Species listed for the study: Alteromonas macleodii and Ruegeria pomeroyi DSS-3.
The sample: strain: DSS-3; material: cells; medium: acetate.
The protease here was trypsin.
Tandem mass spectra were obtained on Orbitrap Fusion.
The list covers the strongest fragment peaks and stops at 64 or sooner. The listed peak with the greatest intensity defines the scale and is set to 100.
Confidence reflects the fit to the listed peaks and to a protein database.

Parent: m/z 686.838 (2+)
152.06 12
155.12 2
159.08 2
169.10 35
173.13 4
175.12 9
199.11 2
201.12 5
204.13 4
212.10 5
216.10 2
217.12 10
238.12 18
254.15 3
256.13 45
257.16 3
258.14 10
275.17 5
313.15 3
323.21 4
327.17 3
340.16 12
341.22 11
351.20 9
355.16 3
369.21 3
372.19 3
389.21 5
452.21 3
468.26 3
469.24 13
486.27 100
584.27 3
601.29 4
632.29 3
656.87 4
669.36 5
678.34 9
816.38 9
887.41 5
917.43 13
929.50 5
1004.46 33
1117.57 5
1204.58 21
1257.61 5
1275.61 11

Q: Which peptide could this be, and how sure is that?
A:
1. PASLSTNTDPNQK	very high

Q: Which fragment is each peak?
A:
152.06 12 none
155.12 2 none
159.08 2 int AS
169.10 35 b2
173.13 4 int SL-28
175.12 9 none
199.11 2 none
201.12 5 int SL
204.13 4 none
212.10 5 int PN
216.10 2 int TN
217.12 10 none
238.12 18 b3-18
254.15 3 none
256.13 45 b3
257.16 3 y2-18
258.14 10 y2-17
275.17 5 y2
313.15 3 none
323.21 4 none
327.17 3 none
340.16 12 int PNQ
341.22 11 a4
351.20 9 b4-18
355.16 3 none
369.21 3 b4
372.19 3 y3-17
389.21 5 y3
452.21 3 none
468.26 3 y4-18
469.24 13 y4-17
486.27 100 y4
584.27 3 y5-17
601.29 4 y5
632.29 3 none
656.87 4 none
669.36 5 none
678.34 9 p-17^2
816.38 9 y7
887.41 5 b9
917.43 13 y8
929.50 5 none
1004.46 33 y9
1117.57 5 y10
1204.58 21 y11
1257.61 5 y12-18
1275.61 11 y12

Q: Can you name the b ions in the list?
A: b2, b3, b4 and b9.